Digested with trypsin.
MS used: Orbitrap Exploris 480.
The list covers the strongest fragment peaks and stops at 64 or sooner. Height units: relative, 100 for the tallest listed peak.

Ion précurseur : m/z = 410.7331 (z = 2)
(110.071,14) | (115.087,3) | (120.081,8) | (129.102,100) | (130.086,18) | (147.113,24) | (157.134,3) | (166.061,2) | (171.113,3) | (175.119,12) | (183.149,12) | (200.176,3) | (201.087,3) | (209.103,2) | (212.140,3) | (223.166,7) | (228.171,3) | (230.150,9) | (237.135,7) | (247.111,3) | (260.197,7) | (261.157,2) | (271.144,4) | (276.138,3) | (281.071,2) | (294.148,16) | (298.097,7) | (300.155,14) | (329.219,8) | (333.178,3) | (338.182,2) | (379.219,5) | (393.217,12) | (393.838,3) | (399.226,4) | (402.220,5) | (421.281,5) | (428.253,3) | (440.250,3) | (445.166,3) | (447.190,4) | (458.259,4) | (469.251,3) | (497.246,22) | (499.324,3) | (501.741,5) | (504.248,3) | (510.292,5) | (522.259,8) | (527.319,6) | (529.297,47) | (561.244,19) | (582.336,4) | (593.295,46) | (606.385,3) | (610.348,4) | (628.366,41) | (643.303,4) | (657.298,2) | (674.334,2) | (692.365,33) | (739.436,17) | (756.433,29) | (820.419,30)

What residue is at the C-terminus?
Lysine (K).

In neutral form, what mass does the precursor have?
(m/z − 1.00728) × 2 = 819.452 Da.

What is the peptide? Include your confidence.
KVAEVM(+15.99)K - 0.99

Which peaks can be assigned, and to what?
* 129.102 = y1-H2O
* 130.086 = y1-NH3
* 147.113 = y1
* 200.176 = a2
* 228.171 = b2
* 230.150 = y2-CH4SO
* 276.138 = y2-H2O
* 294.148 = y2
* 300.155 = int VAE
* 329.219 = y3-CH4SO
* 393.217 = y3
* 399.226 = int VAEV
* 402.220 = p-NH3++
* 428.253 = b4
* 447.190 = int AEVM(+15.99)
* 458.259 = y4-CH4SO
* 499.324 = a5
* 504.248 = y4-H2O
* 510.292 = b5-NH3
* 522.259 = y4
* 527.319 = b5
* 529.297 = y5-CH4SO
* 593.295 = y5
* 628.366 = y6-CH4SO
* 692.365 = y6

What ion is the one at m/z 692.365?
m/z: 692.365 | Ion: y6 | Description: the last 6 residues (VAEVMK), charge 1+